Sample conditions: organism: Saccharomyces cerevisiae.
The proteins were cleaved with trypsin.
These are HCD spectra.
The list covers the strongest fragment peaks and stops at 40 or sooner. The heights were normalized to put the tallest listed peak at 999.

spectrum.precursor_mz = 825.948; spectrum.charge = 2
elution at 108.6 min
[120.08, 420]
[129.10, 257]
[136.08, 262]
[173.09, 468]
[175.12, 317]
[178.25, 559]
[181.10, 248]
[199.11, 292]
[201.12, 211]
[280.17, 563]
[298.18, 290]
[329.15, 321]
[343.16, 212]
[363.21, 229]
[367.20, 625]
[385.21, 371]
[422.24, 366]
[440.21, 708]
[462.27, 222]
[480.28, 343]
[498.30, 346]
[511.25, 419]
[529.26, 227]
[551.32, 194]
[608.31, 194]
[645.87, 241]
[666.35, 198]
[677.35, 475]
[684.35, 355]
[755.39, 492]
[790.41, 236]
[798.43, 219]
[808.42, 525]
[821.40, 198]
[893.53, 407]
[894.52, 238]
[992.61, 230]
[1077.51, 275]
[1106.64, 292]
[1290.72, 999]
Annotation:
y1 175.12
y7 893.53
y8 992.61
y9 1106.64
y11 1290.72
y11^2 645.87
b2 173.09
b4-18 343.16
b5-18 440.21
F immonium 120.08
Peptide candidates:
  TASTPSNVMTLFLLR (0.90)
Modifications: none
Molecular formula: C73H123N19O22S
Calculated mass: 1649.8811 Da
Explained intensity: 31%
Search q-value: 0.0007
Observed mass: 1649.881 Da
Residues whose order the peaks leave open: T1-A2, S3-T4, P5-S6, M9-L14